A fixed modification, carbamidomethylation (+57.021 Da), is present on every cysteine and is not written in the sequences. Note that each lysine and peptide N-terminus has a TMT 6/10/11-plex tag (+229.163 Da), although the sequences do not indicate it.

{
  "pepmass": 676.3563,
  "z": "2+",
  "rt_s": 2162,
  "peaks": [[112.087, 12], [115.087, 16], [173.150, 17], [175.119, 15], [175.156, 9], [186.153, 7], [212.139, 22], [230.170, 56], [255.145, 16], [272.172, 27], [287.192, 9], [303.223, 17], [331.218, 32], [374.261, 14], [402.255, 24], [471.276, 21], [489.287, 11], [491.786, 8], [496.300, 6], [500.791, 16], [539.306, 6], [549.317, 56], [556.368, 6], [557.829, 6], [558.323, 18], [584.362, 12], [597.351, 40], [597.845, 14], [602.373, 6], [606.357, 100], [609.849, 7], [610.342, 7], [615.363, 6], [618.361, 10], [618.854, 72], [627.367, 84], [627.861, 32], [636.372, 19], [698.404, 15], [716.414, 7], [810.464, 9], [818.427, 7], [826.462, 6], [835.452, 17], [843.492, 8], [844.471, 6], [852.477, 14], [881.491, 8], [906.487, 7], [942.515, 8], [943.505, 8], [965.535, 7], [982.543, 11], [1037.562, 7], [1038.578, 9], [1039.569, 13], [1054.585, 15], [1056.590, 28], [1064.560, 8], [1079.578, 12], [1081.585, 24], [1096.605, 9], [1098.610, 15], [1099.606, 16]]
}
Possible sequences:
  TAS(+79.97)LNQRPR: 99%
Theoretical neutral mass: 1350.6972 Da
Matched intensity: 33%
Bonds covered: 4 of 8
From protein: Abl interactor 1 (ABI1, Q8IZP0)
Taxon: Homo sapiens
Observed mass: 1350.698 Da
Fragment matches:
| m/z | ion |
|---|---|
| 627.37 | precursor-H3PO4++ |
| 230.17 | tag ion |
| 331.22 | b1 |
| 272.17 | y2 |
| 402.26 | b2 |
| 471.28 | b3-H3PO4 |
| 303.22 | a1 |
| 255.15 | y2-NH3 |
| 175.12 | y1 |
| 698.40 | b5-H3PO4 |
| 852.48 | y7-H3PO4 |
| 374.26 | a2 |
| 584.36 | b4-H3PO4 |
| 112.09 | immonium R-NH3 |
| 491.79 | b7-H3PO4++ |
| 826.46 | b6-H3PO4 |
| 539.31 | y4-NH3 |

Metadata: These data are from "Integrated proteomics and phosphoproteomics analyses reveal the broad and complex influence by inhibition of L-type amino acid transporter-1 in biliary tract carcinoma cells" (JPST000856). Organism: Homo sapiens. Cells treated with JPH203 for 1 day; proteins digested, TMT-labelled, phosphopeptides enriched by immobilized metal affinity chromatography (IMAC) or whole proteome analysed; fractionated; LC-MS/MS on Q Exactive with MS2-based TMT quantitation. Recorded for this sample: strain: HuCCT1; material: biliary tract cancer cells; extract: IMAC phosphopeptide enrichment. Protease: trypsin. The measurements were made on Q Exactive.